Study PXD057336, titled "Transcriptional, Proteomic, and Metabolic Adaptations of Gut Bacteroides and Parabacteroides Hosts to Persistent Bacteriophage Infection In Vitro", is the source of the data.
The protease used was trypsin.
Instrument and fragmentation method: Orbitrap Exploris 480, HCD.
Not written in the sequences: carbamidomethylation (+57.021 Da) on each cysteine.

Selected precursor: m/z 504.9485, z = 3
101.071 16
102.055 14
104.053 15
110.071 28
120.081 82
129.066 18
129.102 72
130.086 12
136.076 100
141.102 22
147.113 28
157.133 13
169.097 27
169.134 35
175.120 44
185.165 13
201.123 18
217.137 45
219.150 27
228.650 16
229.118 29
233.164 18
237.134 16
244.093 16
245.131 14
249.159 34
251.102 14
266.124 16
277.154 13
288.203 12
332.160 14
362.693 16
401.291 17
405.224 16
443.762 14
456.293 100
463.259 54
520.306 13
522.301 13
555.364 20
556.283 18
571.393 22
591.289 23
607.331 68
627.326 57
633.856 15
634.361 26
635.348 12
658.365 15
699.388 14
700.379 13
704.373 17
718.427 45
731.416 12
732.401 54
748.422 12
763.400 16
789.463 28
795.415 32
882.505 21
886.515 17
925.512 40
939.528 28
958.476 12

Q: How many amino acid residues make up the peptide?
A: The peptide has 14 residues.

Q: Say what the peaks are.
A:
m/z 175.120: y1
m/z 288.203: y2
m/z 456.293: y4
m/z 228.650: y4^2
m/z 555.364: y5
m/z 718.427: y6
m/z 789.463: y7
m/z 886.515: y8
m/z 443.762: y8^2
m/z 237.134: b2
m/z 556.283: b5
m/z 627.326: b6
m/z 362.693: b7^2
m/z 795.415: b8
m/z 958.476: b9
m/z 332.160: PAY internal
m/z 110.071: Imm-H
m/z 120.081: Imm-F
m/z 136.076: Imm-Y

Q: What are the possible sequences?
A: HVTFAAPAYVPALR
ID confidence: 0.99

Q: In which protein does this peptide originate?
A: Peptidylprolyl isomerase (DWX27_04350, A0AAQ0LQM7, Bacteroides intestinalis), residues 618 to 631 (shared; other genes: 5).

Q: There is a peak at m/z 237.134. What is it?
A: At m/z 237.134: b2, corresponding to the first 2 residues (HV), charge 1+.

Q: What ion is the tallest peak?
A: m/z 456.293: y4, the last 4 residues (PALR), charge 1+.

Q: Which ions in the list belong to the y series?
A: y1, y2, y4, y5, y6, y7 and y8.